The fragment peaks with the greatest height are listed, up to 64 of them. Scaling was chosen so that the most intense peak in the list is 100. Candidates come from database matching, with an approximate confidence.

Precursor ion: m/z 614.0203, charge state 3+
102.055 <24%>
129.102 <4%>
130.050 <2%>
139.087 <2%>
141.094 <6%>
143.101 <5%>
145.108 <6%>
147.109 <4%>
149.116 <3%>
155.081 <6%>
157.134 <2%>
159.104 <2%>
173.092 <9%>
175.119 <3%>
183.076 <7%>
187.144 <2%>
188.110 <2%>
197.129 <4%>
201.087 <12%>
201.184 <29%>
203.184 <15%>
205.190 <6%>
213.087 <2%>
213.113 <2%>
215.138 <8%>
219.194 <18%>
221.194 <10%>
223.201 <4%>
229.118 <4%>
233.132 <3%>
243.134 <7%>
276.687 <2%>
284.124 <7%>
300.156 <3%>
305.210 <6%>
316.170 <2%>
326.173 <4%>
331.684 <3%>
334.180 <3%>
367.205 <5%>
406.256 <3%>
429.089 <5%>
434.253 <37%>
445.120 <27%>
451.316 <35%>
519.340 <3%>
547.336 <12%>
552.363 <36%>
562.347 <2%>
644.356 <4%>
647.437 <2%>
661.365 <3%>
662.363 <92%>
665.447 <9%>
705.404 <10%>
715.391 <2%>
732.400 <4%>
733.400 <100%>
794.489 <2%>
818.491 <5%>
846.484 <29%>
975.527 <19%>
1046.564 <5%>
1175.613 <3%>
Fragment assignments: 102.055: immonium E | 173.092: internal EA-CO | 183.076: internal EA-H2O | 187.144: internal LT-CO | 197.129: internal LT-H2O | 201.087: internal EA | 215.138: internal LT | 229.118: internal LD | 243.134: internal IE | 276.687: y2++ | 300.156: internal LDA | 305.210: cleaved tag | 406.256: a1 | 434.253: b1 | 451.316: y1 | 519.340: a2 | 547.336: b2 | 552.363: y2 | 644.356: b3-H2O | 647.437: y3-H2O | 662.363: b3 | 665.447: y3 | 705.404: a4 | 715.391: b4-H2O | 733.400: b4 | 794.489: y4 | 818.491: a5 | 846.484: b5 | 975.527: b6 | 1046.564: b7 | 1175.613: b8
Ranking:
  [iTRAQ8plex]-ELDAIEAELTK[iTRAQ8plex] | 99%
Error: -3.3 ppm; Share of listed intensity explained: 71%; Cleavages seen: 10 of 10; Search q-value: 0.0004; From protein: HAUS augmin-like complex subunit 1 (Haus1, Q9R0A8); Protein positions: 261-271; Neutral mass: 1839.039 Da; Order not shown by the fragments: none

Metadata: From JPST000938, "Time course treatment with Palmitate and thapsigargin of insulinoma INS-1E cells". The specimen is from Rattus rattus. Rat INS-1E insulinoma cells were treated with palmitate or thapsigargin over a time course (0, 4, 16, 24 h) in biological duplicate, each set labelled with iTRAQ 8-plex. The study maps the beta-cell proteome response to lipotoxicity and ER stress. Sample conditions: material: INS-1E insulinoma cells; strain: INS-1E. Protease used: trypsin. The fragmentation method was HCD, and the measurements were made on LTQ Orbitrap Velos.